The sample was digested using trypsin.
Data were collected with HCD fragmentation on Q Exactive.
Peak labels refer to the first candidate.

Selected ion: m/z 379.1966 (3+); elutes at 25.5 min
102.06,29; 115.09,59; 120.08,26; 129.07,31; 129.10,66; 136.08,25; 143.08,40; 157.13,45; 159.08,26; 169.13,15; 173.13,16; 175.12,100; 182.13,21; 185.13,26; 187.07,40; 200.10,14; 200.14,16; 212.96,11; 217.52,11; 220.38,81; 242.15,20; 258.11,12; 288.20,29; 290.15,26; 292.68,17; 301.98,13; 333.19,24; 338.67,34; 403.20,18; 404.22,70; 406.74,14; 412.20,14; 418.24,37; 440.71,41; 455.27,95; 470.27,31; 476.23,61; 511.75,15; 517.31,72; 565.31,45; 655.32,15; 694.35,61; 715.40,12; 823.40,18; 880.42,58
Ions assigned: 175.12 y1, 290.15 y2, 418.24 y3, 565.31 y4, 694.35 y5, 823.40 y6, 412.20 y6 2+, 880.42 y7, 440.71 y7 2+, 476.23 y8 2+, 511.75 y9 2+, 185.13 b2, 338.67 y5-H2O 2+, 403.20 y6-H2O 2+, 157.13 a2, 115.09 internal-AA-CO, 129.07 internal-AG, 143.08 internal-AA, 159.08 internal-GE-CO, 187.07 internal-GE, 200.10 internal-AAG, 258.11 internal-AGE, 102.06 imm E, 120.08 imm F
Top candidate: IAAGEEFKDR
Certainty: confident, 99%
Next best: none in contention
Chemical formula: C49H78N14O17; Error: +0.9 ppm; Share of listed intensity explained: 57%; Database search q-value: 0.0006